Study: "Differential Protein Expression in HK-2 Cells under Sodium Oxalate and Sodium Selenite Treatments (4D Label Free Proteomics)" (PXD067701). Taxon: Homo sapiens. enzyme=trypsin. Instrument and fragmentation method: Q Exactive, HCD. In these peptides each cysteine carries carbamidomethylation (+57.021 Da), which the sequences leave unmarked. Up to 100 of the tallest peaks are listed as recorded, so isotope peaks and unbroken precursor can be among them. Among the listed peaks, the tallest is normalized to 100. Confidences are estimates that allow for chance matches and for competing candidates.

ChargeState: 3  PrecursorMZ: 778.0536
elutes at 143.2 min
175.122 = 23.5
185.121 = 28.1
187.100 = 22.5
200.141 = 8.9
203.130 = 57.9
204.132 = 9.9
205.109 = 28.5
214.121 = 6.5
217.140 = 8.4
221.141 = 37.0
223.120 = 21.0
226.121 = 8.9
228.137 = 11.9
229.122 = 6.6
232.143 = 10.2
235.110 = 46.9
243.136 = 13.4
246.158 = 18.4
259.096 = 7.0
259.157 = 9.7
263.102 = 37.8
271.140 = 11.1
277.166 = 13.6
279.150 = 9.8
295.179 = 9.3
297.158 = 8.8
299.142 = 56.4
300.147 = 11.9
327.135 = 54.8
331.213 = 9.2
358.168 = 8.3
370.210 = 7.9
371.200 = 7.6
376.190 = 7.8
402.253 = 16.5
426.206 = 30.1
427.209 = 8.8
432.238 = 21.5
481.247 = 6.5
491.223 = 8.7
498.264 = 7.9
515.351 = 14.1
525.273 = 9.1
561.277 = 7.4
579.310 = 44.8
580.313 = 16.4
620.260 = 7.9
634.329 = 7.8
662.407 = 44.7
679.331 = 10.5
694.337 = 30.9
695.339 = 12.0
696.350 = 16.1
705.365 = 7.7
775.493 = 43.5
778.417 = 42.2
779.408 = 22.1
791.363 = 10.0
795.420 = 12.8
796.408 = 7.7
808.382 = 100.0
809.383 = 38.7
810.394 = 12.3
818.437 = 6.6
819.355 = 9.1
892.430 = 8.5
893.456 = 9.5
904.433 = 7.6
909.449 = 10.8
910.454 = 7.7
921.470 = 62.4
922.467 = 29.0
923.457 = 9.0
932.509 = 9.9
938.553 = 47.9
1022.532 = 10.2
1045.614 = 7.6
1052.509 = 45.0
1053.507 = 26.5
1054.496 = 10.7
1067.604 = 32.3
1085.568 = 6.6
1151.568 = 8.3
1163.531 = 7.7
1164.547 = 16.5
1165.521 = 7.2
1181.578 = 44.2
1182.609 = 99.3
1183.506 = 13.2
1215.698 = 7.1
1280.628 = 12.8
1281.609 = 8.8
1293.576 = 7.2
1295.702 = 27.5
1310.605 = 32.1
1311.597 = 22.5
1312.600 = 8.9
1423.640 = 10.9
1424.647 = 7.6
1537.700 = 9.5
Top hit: YYVVGNVNLEEMLNDFWAR - 0.99
Molecular formula: C107H154N26O31S
Monoisotopic mass: 2331.0994 Da
Precursor mass error: +17.0 ppm
Bond coverage: 16 of 18
Order taken from the database: G5-N6
Fragment assignments:
m/z 175.122: y1
m/z 246.158: y2
m/z 271.140: internal VGN
m/z 299.142: a2
m/z 300.147: a2 isotope
m/z 327.135: b2
m/z 370.210: internal VVGN
m/z 426.206: b3
m/z 427.209: b3 isotope
m/z 432.238: y3
m/z 525.273: b4
m/z 579.310: y4
m/z 580.313: y4 isotope
m/z 694.337: y5
m/z 695.339: y5 isotope
m/z 696.350: b6
m/z 791.363: y6-NH3
m/z 795.420: b7
m/z 808.382: y6
m/z 809.383: y6 isotope
m/z 810.394: y6 2nd isotope
m/z 892.430: b8-NH3
m/z 904.433: y15^2
m/z 909.449: b8
m/z 910.454: b8 isotope
m/z 921.470: y7
m/z 922.467: y7 isotope
m/z 1022.532: b9
m/z 1052.509: y8
m/z 1053.507: y8 isotope
m/z 1151.568: b10
m/z 1163.531: y9-H2O
m/z 1164.547: y9-NH3
m/z 1280.628: b11
m/z 1293.576: y10-NH3
m/z 1310.605: y10
m/z 1311.597: y10 isotope
m/z 1312.600: y10 2nd isotope
m/z 1537.700: y12